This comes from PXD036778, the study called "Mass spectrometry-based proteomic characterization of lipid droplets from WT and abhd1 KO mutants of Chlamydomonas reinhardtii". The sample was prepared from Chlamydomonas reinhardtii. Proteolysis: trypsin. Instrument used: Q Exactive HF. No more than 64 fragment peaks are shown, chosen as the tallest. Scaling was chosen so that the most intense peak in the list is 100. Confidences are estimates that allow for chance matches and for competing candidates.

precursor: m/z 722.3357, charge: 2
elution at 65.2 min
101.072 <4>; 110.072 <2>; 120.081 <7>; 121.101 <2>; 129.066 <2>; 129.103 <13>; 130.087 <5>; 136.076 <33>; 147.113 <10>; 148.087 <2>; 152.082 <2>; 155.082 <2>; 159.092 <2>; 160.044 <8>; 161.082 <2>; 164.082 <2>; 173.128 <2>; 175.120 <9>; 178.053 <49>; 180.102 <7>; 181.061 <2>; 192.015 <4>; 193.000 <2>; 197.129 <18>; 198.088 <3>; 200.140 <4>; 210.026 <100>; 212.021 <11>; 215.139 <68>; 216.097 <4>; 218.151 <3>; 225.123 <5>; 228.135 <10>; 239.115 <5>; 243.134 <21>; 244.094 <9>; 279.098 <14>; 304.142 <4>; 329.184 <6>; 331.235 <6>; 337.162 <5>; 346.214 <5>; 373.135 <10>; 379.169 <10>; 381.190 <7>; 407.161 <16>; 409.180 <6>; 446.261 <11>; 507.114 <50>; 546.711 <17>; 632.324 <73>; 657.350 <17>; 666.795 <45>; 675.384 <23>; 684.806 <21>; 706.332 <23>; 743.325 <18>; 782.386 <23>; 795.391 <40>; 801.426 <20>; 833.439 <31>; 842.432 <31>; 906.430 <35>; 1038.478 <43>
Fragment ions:
101.072 Q immonium
129.103 y1-H2O
130.087 y1-NH3
136.076 Y immonium
147.113 y1
215.139 a2
225.123 b2-H2O
243.134 b2
331.235 y3
373.135 int GEDA
446.261 y4
632.324 y6
795.391 y7
906.430 y8-NH3
1038.478 y9
Peptide: EIYDQYGEDAIK
Estimated probability: 0.98
Molecular formula: C64H94N14O24 | Calculated mass: 1442.6565 Da | Explained intensity: 36% | Neutral mass: 1442.657 Da | Residues the ladder does not order: E1-I2, D4-Q5, G7-E8, A10-I11